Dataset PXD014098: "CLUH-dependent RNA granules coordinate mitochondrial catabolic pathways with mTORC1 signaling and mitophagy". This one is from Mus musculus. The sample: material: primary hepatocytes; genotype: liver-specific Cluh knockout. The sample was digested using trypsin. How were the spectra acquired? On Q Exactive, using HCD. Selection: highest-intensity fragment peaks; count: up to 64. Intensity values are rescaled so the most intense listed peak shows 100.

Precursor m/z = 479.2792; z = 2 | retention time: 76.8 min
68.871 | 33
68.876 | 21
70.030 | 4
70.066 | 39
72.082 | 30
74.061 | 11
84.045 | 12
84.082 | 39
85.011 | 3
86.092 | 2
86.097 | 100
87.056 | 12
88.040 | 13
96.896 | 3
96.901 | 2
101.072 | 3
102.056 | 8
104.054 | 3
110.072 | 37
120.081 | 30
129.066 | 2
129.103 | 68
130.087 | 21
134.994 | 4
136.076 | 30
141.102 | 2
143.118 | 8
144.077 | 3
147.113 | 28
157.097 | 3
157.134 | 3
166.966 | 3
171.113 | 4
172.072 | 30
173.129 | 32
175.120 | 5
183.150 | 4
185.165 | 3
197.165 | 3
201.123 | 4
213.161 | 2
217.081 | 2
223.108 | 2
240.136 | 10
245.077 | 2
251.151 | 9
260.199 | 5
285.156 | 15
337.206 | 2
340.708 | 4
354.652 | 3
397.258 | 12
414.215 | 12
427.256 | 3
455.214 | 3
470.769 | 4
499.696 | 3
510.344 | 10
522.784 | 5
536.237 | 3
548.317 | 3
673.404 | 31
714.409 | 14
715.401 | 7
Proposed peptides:
1) NGIYLHLK (0.99)
Formula: C45H72N12O11 | Error: -0.5 ppm | Intensity explained: 58% | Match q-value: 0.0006 | Measured neutral mass: 956.544 Da
Peak labels:
| m/z | ion |
|---|---|
| 84.082 | immonium K-17 |
| 86.097 | immonium L/I |
| 87.056 | a1 |
| 110.072 | immonium H |
| 129.103 | y1-18 |
| 130.087 | y1-17 |
| 136.076 | immonium Y |
| 143.118 | int(GI-28) |
| 144.077 | a2 |
| 147.113 | y1 |
| 171.113 | int(GI) |
| 172.072 | b2 |
| 251.151 | int(LH) |
| 260.199 | y2 |
| 285.156 | b3 |
| 337.206 | y5^2 |
| 397.258 | y3 |
| 414.215 | int(YLH) |
| 470.769 | parent-17^2 |
| 510.344 | y4 |
| 673.404 | y5 |